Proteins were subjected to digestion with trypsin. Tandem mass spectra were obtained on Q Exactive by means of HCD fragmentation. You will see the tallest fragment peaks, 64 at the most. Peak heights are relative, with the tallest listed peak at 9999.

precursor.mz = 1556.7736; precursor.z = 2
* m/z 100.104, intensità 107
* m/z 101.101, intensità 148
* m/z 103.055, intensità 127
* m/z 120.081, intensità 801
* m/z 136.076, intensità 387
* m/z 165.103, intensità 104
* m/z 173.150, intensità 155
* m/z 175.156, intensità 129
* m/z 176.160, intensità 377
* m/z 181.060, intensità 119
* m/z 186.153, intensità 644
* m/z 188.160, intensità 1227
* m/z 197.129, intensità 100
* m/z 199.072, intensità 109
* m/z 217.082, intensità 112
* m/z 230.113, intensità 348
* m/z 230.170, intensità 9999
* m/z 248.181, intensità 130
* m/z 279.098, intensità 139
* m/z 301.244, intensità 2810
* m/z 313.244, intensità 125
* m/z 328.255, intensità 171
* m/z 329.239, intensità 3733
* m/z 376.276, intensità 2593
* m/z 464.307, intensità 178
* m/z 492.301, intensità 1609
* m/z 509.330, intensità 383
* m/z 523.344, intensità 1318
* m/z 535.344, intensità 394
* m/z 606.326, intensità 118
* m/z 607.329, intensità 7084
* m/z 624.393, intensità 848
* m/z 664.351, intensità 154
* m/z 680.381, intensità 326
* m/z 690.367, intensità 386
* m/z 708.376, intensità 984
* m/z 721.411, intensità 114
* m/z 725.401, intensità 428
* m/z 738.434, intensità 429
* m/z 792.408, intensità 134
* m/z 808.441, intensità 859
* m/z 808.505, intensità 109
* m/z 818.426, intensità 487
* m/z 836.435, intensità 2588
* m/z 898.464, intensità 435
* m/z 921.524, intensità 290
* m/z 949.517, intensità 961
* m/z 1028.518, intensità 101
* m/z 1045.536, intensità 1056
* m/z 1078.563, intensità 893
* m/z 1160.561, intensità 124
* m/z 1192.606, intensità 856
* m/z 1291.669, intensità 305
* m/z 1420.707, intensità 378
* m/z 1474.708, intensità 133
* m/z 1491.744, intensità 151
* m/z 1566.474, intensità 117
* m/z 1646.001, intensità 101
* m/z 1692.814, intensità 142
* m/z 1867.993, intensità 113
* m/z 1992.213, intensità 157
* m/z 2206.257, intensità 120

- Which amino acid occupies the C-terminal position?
  Lysine, written K.

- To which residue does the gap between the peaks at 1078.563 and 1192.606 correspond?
  With a residue mass of 114.043, asparagine (N) matches the gap of 114.043.

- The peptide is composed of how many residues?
  23 residues in total.

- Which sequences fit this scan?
  [TMT6plex]-VYDTQLENVEAFGGLSDFC[Carbamidomethyl]NTFK[TMT6plex]
Reliability: 99%

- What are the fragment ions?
  120.081: immonium F
136.076: immonium Y
199.072: internal-DT-H2O
217.082: internal-DT
230.113: internal-TQ
230.170: intact tag
279.098: internal-YD
301.244: a1
329.239: b1
376.276: y1
464.307: a2
492.301: b2
523.344: y2
607.329: b3
624.393: y3
680.381: a4
690.367: b4-H2O
708.376: b4
721.411: y4-NH3
738.434: y4
808.441: a5
818.426: b5-H2O
836.435: b5
898.464: y5
921.524: a6
949.517: b6
1045.536: y6
1078.563: b7
1160.561: y7
1192.606: b8
1291.669: b9
1420.707: b10
1474.708: y11
1491.744: b11
1692.814: y13

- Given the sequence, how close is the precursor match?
  Calculation gives m/z 1556.7705, hence an error of +2.0 ppm.

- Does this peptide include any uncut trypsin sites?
  None were missed.